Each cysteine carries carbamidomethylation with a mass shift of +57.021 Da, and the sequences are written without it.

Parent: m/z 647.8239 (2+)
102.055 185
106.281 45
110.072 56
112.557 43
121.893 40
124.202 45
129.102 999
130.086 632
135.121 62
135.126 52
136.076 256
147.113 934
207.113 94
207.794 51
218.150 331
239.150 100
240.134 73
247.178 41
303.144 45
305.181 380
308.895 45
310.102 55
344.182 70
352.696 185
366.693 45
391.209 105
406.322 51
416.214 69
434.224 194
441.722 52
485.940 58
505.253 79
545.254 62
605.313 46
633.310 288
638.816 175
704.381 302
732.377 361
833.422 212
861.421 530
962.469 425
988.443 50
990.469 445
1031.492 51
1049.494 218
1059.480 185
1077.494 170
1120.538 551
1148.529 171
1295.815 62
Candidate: AYRNQVEESAK
Certainty: 99%
Also possible: none in contention
PTMs: none
Elemental formula: C54H87N17O20
Theoretical neutral mass: 1293.6313 Da
Error: +1.5 ppm
Cleavages seen: 8 of 10
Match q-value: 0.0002
Protein's organism: Mus musculus
Measured neutral mass: 1293.633 Da
Stretches of unproven order: A1-R3
Peak identities:
- Imm-E, 102.055
- y1-H2O, 129.102
- y1-NH3, 130.086
- Imm-Y, 136.076
- y1, 147.113
- a2, 207.113
- y2, 218.150
- y3, 305.181
- b6^2+, 366.693
- b3, 391.209
- y4-H2O, 416.214
- y4, 434.224
- b4, 505.253
- y5-H2O, 545.254
- a5, 605.313
- b5, 633.310
- p-H2O^2+, 638.816
- a6, 704.381
- b6, 732.377
- a7, 833.422
- b7, 861.421
- a8, 962.469
- b8, 990.469
- a9, 1049.494
- b9-H2O, 1059.480
- b9, 1077.494
- a10, 1120.538
- b10, 1148.529

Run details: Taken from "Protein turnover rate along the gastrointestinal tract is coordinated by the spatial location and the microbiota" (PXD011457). Taxon: Mus musculus. Conditions of this sample: fraction: SAX fraction pH 11. Protease: trypsin. Method used for fragmentation: HCD.